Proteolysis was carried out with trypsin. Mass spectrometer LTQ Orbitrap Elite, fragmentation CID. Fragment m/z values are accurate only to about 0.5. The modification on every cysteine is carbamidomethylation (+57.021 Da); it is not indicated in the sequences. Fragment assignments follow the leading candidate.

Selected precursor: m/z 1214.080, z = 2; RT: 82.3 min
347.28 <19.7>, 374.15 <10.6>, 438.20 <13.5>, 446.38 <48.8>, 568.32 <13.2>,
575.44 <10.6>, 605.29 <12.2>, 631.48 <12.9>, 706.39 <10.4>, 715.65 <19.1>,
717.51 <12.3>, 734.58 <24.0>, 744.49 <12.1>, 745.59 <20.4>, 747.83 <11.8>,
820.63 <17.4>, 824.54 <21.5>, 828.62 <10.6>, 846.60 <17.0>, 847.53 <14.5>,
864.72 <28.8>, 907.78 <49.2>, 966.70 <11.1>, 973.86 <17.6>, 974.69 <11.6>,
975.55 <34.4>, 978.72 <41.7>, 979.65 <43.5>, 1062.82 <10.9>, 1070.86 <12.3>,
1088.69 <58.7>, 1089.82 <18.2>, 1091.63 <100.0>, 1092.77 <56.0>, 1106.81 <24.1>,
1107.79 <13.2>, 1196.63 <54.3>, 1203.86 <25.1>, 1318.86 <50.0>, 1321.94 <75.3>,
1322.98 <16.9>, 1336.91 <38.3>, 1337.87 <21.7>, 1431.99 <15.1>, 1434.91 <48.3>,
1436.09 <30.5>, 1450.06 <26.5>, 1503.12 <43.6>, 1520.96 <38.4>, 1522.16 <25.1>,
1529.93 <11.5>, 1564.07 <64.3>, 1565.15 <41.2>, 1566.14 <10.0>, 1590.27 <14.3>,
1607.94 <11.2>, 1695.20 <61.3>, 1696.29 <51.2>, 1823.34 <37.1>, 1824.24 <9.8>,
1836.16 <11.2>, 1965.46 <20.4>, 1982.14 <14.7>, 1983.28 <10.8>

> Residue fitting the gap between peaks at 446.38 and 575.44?
Taking the difference yields 129.06, in agreement with glutamate (E), residue mass 129.04.

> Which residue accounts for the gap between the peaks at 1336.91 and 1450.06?
They sit 113.15 apart, and that matches leucine or isoleucine (L/I) (residue mass 113.08).

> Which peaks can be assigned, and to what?
- 347.28: y3+
- 446.38: y4+
- 575.44: y5+
- 820.63: y7+
- 907.78: y8+
- 978.72: y9+
- 1091.63: y10+
- 1321.94: y12+
- 1434.91: y13+
- 1564.07: y14+
- 1695.20: y15+
- 1823.34: y16+
- 864.72: b7+
- 1106.81: b9+
- 1336.91: b11+
- 1450.06: b12+
- 1520.96: b13+
- 1607.94: b14+
- 1982.14: b17+
- 715.65: b6-H2O+
- 846.60: b7-H2O+
- 1088.69: b9-H2O+
- 1203.86: b10-H2O+
- 1318.86: b11-H2O+
- 1431.99: b12-H2O+
- 1836.16: b16-NH3+
- 1092.77: y10+ iso1
- 1107.79: b9+ iso1
- 1322.98: y12+ iso1
- 1337.87: b11+ iso1
- 1436.09: y13+ iso1
- 1522.16: b13+ iso1
- 1565.15: y14+ iso1
- 1696.29: y15+ iso1
- 1824.24: y16+ iso1
- 1983.28: b17+ iso1

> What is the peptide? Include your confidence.
EKSEMKMEIDDLASNMEVISK
Certainty: confident, 99%

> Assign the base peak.
The signal at m/z 1091.63 corresponds to y10+, namely the last 10 residues (LASNMEVISK), charge 1+.